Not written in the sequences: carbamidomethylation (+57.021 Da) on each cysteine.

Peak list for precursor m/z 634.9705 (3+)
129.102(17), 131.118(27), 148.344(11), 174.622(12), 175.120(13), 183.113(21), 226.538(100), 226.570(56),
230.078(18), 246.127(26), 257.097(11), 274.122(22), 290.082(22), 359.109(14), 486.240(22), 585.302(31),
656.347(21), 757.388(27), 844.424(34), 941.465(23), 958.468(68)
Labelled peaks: 175.120 [y1], 230.078 [int(DN)], 246.127 [a2], 274.122 [b2], 290.082 [int(CE)], 486.240 [y4], 585.302 [y5], 656.347 [y6], 757.388 [y7], 844.424 [y8], 958.468 [y9]
Sequence: ICESIDNINSTAVSHSR
Posterior probability: 99%
Mods: only the fixed ones
Mass error: -0.2 ppm
Observed mass: 1901.890 Da
Order not fixed by the main ion series: I1-C2, E3-I8, S14-S16

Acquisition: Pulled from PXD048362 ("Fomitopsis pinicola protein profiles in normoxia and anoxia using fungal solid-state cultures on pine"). Sample origin: Fomitopsis pinicola. The enzyme used for digestion was trypsin. Which instrument? Orbitrap Exploris 480.